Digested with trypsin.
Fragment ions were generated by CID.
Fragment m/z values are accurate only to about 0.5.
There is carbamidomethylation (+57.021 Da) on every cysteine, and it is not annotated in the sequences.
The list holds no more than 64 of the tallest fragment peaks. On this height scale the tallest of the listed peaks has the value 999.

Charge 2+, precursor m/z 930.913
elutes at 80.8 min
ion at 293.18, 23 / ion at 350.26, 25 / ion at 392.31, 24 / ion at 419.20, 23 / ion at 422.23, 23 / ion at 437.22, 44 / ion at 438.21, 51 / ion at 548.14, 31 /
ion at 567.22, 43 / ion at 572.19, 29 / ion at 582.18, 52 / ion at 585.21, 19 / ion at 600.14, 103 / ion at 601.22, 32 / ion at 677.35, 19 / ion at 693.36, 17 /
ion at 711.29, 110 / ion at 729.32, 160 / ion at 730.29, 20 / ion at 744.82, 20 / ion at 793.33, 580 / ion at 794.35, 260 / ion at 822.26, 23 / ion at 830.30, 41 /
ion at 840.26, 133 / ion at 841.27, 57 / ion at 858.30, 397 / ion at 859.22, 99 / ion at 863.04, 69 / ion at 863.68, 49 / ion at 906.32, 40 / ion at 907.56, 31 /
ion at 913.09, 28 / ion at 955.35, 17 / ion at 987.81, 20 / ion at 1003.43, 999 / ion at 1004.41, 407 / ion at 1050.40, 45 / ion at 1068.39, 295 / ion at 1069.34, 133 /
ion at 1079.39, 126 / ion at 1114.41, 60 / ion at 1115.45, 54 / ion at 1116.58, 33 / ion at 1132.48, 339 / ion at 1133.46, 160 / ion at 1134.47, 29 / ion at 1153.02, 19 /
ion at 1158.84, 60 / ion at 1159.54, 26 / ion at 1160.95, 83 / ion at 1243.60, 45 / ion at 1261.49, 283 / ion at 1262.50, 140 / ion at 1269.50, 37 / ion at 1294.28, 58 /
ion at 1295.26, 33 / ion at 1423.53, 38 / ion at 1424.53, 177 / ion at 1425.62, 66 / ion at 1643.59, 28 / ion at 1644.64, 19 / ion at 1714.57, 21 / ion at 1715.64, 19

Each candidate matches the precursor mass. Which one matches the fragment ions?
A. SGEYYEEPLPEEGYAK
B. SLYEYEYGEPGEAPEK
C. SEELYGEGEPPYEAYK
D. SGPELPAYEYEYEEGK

A fits best.

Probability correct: 0.99
Ion assignments: 419.20 is b4-H2O, 437.22 is b4, 438.21 is y4, 567.22 is y5, 572.19 is a5, 582.18 is b5-H2O, 600.14 is b5, 601.22 is b5 iso1, 711.29 is b6-H2O, 729.32 is b6, 730.29 is b6 iso1, 793.33 is y7, 794.35 is y7 iso1, 830.30 is a7, 840.26 is b7-H2O, 841.27 is b7-H2O iso1, 858.30 is b7, 859.22 is b7 iso1, 906.32 is y8, 955.35 is b8, 1003.43 is y9, 1004.41 is y9 iso1, 1050.40 is b9-H2O, 1068.39 is b9, 1069.34 is b9 iso1, 1114.41 is y10-H2O, 1132.48 is y10, 1133.46 is y10 iso1, 1243.60 is y11-H2O, 1261.49 is y11, 1262.50 is y11 iso1, 1423.53 is b12, 1424.53 is y12, 1425.62 is y12 iso1, 1643.59 is b14, 1644.64 is b14 iso1, 1714.57 is b15, 1715.64 is b15 iso1